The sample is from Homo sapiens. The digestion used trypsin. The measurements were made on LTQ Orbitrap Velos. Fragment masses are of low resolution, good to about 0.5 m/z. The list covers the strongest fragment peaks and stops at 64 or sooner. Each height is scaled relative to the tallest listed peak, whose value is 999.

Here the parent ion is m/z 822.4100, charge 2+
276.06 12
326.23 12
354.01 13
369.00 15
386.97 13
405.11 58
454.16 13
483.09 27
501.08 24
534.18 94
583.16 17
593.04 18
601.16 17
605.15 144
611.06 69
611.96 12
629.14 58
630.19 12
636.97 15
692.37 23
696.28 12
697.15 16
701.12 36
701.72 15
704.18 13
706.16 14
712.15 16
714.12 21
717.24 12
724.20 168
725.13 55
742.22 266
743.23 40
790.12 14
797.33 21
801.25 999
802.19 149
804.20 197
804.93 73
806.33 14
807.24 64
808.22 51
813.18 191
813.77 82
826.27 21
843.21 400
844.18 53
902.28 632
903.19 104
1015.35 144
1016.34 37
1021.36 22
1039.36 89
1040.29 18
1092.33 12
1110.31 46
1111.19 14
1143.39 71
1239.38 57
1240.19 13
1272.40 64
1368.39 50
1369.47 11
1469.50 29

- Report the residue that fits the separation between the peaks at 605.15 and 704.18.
  Measured gap 99.03 versus residue mass 99.07: a match to valine (V).

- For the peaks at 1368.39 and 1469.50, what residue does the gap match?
  Delta = 101.11; match: threonine (T) (residue mass 101.05).

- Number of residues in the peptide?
  Length: 14 residues.

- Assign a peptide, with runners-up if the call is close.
  ELEEQLTPVAEETR [secure]

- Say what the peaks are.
  y7 at 801.25 | y8 at 902.28 | b7 at 843.21 | b6 at 742.22 | prec-H2O 2+ at 813.18 | b6-H2O at 724.20 | y7 iso1 at 802.19 | y9 at 1015.35 | y5 at 605.15 | y8 iso1 at 903.19 | y4 at 534.18 | b9 at 1039.36 | y10 at 1143.39 | b5-H2O at 611.06 | y11 at 1272.40 | y3 at 405.11 | b5 at 629.14 | b11 at 1239.38 | b7 iso1 at 844.18 | b12 at 1368.39 | b10 at 1110.31 | b6 iso1 at 743.23 | y9 iso1 at 1016.34 | y12 2+ at 701.12 | b13 at 1469.50 | b4-H2O at 483.09 | b4 at 501.08 | y12-H2O 2+ at 692.37 | b9-H2O at 1021.36 | a6 at 714.12 | b7-NH3 at 826.27 | b9 iso1 at 1040.29 | b10 iso1 at 1111.19 | y6 at 704.18 | b11 iso1 at 1240.19 | b3-H2O at 354.01 | b5-H2O iso1 at 611.96 | b5 iso1 at 630.19 | b12 iso1 at 1369.47

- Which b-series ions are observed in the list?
  b4, b5, b6, b7, b9, b10, b11, b12 and b13.

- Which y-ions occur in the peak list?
  y3, y4, y5, y6, y7, y8, y9, y10, y11 and y12.

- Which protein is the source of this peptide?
  Apolipoprotein E (APOE, P02649), residues 95 to 108.